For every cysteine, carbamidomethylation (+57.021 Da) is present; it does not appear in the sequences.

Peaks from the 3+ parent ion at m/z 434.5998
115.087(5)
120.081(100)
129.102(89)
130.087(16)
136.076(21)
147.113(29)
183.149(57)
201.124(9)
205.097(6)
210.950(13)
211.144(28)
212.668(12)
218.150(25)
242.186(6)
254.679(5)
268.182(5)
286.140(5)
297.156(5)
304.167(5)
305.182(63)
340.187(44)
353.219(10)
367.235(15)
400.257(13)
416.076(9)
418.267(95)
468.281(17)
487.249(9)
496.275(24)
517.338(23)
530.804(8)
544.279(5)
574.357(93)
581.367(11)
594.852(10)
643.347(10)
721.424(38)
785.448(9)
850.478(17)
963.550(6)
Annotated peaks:
ion	m/z
y1	147.113
y2	218.150
y3	305.182
y4	418.267
y5	517.338
y6	574.357
y7	721.424
y9	963.550
y10++	530.804
y11++	594.852
b2	242.186
b5	581.367
y1-H2O	129.102
y1-NH3	130.087
y2-NH3	201.124
y4-H2O	400.257
internal-PI-CO	183.149
internal-FG	205.097
internal-PI	211.144
internal-FGV	304.167
internal-PIE	340.187
internal-KPIE	468.281
internal-PIEFG	544.279
internal-PIEFGV	643.347
Imm-F	120.081
Proposed peptide: IKPIEFGVLSAK (0.99)
Modifications: none; Chemical formula: C62H104N14O16; Theoretical neutral mass: 1300.7755 Da; Precursor error: +1.6 ppm; From protein: Synaptotagmin-17 (SYT17, Q9BSW7); Organism: Homo sapiens; Observed mass: 1300.778 Da; Order taken from the database: I4-E5

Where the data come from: Sample species: Homo sapiens. Which fragmentation method? HCD.